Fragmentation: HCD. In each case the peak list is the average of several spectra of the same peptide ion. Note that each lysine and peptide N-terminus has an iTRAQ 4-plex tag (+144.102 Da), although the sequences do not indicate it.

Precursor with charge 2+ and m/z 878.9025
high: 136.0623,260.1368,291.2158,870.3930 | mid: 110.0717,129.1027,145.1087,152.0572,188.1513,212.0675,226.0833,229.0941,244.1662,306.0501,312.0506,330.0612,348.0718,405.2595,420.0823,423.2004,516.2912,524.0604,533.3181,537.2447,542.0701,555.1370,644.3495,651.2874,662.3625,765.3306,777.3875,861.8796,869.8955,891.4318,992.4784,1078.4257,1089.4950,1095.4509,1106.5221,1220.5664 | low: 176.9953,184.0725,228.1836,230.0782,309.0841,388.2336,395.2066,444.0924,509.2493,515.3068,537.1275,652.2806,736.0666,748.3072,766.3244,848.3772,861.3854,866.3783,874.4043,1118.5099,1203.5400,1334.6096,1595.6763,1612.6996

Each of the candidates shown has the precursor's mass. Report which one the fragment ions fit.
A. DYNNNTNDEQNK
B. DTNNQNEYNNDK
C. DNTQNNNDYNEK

A, peptide DYNNNTNDEQNK. Matched b and y ions: 17 for A, 2 for B and 2 for C.

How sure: 99%
Assignments:
260.1368  b1
870.3930  precursor-NH3 2+
291.2158  y1
405.2595  y2
662.3625  y4
537.2447  b3
145.1087  intact tag
651.2874  b4
229.0941  int(NN)
891.4318  y6
423.2004  b2
516.2912  y3-NH3
765.3306  b5
992.4784  y7
777.3875  y5
1220.5664  y9
533.3181  y3
1106.5221  y8
644.3495  y4-H2O
1078.4257  b8-NH3
1095.4509  b8
869.8955  precursor-H2O 2+
1089.4950  y8-NH3
395.2066  a2
230.0782  int(ND)
515.3068  y3-H2O
509.2493  a3
1203.5400  y9-NH3
866.3783  b6
874.4043  y6-NH3
388.2336  y2-NH3
748.3072  b5-NH3
652.2806  b4 isotope
1334.6096  y10
766.3244  b5 isotope